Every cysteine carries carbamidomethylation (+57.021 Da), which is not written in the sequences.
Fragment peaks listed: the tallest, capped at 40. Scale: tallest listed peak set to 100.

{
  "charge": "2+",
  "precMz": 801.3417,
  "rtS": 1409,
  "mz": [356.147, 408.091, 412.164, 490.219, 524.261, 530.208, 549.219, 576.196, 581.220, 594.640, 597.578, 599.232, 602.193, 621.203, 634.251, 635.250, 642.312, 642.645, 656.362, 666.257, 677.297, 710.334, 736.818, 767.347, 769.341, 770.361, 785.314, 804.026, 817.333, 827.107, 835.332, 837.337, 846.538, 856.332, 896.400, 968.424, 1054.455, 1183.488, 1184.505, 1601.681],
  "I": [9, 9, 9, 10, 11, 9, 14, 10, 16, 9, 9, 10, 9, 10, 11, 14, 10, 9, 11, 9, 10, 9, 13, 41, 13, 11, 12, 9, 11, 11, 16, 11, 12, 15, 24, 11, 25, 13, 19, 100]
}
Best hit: ETTSESAEGGEMFAR (very high, 99%)
Formula: C64H100N18O28S | Theoretical neutral mass: 1600.6675 Da | Intensity explained: 33% | Backbone bonds with an ion: 8 of 14 | From protein: Transcriptional regulator of stalk biogenesis staR (staR, A0A0H3C9J9) | Taxon: Caulobacter vibrioides | Observed mass: 1600.669 Da | Order not shown by the fragments: T2-S4, G10-E11, M12-R15
Ions assigned:
524.261 y4
530.208 b5-H2O
635.250 b6
677.297 y13-H2O²⁺
710.334 y6
736.818 y14²⁺
767.347 y7
817.333 b8-H2O
835.332 b8
896.400 y8
1054.455 y10
1183.488 y11

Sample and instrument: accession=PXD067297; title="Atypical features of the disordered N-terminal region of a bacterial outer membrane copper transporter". Derived from Caulobacter vibrioides NA1000. Sample conditions: strain: NA1000; medium: PYE. The enzyme used for digestion was trypsin. The instrument was timsTOF Pro.